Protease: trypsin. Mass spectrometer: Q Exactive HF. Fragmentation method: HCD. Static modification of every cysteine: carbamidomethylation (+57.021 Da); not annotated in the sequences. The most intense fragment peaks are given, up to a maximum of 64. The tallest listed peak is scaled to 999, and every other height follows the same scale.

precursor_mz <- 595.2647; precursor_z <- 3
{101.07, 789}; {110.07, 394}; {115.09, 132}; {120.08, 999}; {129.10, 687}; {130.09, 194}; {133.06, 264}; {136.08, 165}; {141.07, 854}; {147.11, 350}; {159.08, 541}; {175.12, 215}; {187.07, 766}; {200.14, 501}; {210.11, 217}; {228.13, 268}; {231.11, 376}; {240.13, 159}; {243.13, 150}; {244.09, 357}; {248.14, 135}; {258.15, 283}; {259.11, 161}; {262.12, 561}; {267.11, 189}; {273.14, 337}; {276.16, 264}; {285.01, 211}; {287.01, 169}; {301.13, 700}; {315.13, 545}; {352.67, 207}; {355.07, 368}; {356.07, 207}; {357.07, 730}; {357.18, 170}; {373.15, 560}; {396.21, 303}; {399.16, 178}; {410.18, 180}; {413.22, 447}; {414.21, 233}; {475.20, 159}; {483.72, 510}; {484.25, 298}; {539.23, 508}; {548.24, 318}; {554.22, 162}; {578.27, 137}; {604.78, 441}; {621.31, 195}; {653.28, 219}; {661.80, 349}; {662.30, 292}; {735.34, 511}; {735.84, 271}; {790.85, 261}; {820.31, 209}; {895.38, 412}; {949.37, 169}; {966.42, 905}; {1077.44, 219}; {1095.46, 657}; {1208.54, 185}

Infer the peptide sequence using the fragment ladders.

Precursor neutral mass is 1782.772 Da (m/z 595.2647, charge state 3+).

y ladder, read from the C-terminal end, beginning with water plus a proton (19.018):
y1 147.11: +128.09 = K
y2 276.16: +129.05 = E
y3 413.22: +137.06 = H
y4 484.25: +71.03 = A
y5 621.31: +137.06 = H
y6 735.34: +114.03 = N
y7 895.38: +160.04 = C(+57.02)
y8 966.42: +71.04 = A
y9 1095.46: +129.04 = E
y10 1208.54: +113.08 = L/I
From the end of the y ladder to the whole peptide (MH+): 575.24 = a gap, left open

Take a proton (1.007) as the start and read the b series from the N-terminus:
b(n) 187.07: +186.06 = a gap consistent with W, or A + D, or E + G
b(n) 315.13: +128.06 = Q

b 315.13 plus y 1208.54 differs from the neutral mass plus two protons by 261.12 = a gap consistent with F + N

So far the sequence reads [186.06]Q[261.12]LEACNHAHEK, with masses in place of the unread parts. L = Leu or Ile.

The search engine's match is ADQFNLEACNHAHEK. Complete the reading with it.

The gap of 186.06 is AD, calculated 186.064.
The gap of 261.12 is FN, calculated 261.111.
Calculated mass 1782.774 Da; observed 1782.772 Da.

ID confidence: 99%
Interpreted peaks:
* 101.07 = Imm-Q
* 110.07 = Imm-H
* 120.08 = Imm-F
* 129.10 = y1-H2O
* 130.09 = y1-NH3
* 147.11 = y1
* 159.08 = a2
* 187.07 = b2
* 200.14 = internal NL-CO
* 228.13 = internal NL
* 243.13 = internal LE
* 244.09 = internal DQ
* 258.15 = y2-H2O
* 262.12 = internal FN
* 267.11 = internal HE
* 276.16 = y2
* 315.13 = b3
* 357.18 = internal NLE
* 413.22 = y3
* 475.20 = y8-NH3++
* 483.72 = y8++
* 484.25 = y4
* 539.23 = y9-H2O++
* 548.24 = y9++
* 604.78 = y10++
* 621.31 = y5
* 653.28 = y11-NH3++
* 661.80 = y11++
* 735.34 = y6
* 790.85 = y13-NH3++
* 895.38 = y7
* 966.42 = y8
* 1077.44 = y9-H2O
* 1095.46 = y9
* 1208.54 = y10